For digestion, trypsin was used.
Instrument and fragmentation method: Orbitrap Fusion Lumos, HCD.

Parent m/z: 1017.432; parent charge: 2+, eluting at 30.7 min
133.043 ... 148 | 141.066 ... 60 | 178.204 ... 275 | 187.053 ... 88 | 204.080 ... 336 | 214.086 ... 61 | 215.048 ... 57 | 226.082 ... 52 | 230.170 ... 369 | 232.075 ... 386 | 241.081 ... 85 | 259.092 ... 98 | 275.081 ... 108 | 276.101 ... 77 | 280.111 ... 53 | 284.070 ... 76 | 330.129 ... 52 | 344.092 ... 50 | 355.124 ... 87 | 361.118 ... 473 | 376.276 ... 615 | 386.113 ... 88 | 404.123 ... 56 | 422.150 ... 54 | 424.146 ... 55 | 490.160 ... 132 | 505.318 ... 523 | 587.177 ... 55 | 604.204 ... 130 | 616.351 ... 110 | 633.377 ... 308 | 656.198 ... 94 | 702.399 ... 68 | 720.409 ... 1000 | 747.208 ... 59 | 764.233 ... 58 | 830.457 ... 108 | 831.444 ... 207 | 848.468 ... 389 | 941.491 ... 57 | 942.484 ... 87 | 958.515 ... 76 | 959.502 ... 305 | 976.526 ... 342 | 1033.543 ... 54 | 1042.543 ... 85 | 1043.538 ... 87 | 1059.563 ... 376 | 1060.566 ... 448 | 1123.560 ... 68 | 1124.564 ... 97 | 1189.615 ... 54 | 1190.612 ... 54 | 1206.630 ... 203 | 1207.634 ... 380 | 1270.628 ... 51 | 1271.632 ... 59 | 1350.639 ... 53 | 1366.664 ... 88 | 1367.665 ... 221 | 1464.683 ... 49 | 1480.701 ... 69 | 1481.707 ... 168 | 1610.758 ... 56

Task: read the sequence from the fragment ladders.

The neutral mass calculated from the precursor m/z 1017.432 and charge 2+ is 2032.849 Da.

y-ion series, C-terminus onward, starting at 19.018 (water plus a proton):
y1 376.276: +357.258 = K(+229.16)
y2 505.318: +129.042 = E
y3 633.377: +128.059 = Q
y4 720.409: +87.032 = S
y5 848.468: +128.059 = Q
y6 976.526: +128.058 = Q
y7 1123.560: +147.034 = M(+15.99)
y8 1270.628: +147.068 = F
Remainder from the last y ion to MH+: 763.23 = a gap, not read here

b ladder, read from the N-terminal end, beginning with a proton (1.007):
b2 232.075: +231.068 = a gap that could be A + C(+57.02)
b3 361.118: +129.043 = E
b4 490.160: +129.042 = E
b5 604.204: +114.044 = N
b6 764.233: +160.029 = C(+57.02)

Together the steps give (231.068 Da)EENC[Carbamidomethyl]FM[Oxidation]QQSQEK[TMT6plex], with each open stretch written as its mass.

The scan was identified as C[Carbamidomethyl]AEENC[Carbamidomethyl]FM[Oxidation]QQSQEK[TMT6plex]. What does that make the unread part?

231.068 = C[Carbamidomethyl]A (calculated 231.068)
Whole peptide: calculated 2032.849 Da, measured 2032.849.

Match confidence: 99%
Interpreted peaks:
133.043  a1
204.080  a2
230.170  tag ion
232.075  b2
241.081  int EE-H2O
259.092  int EE
275.081  int NC[Carbamidomethyl]
276.101  int M[Oxidation]Q
330.129  int AEE
361.118  b3
376.276  y1
386.113  int ENC[Carbamidomethyl]-H2O
404.123  int ENC[Carbamidomethyl]
422.150  int NC[Carbamidomethyl]F
490.160  b4
505.318  y2
587.177  b5-NH3
604.204  b5
616.351  y3-NH3
633.377  y3
702.399  y4-H2O
720.409  y4
747.208  b6-NH3
764.233  b6
830.457  y5-H2O
831.444  y5-NH3
848.468  y5
958.515  y6-H2O
959.502  y6-NH3
976.526  y6
1059.563  y7-CH4SO
1060.566  y7-CH4SO iso1
1123.560  y7
1206.630  y8-CH4SO
1270.628  y8
1271.632  y8 iso1
1366.664  y9-CH4SO
1480.701  y10-CH4SO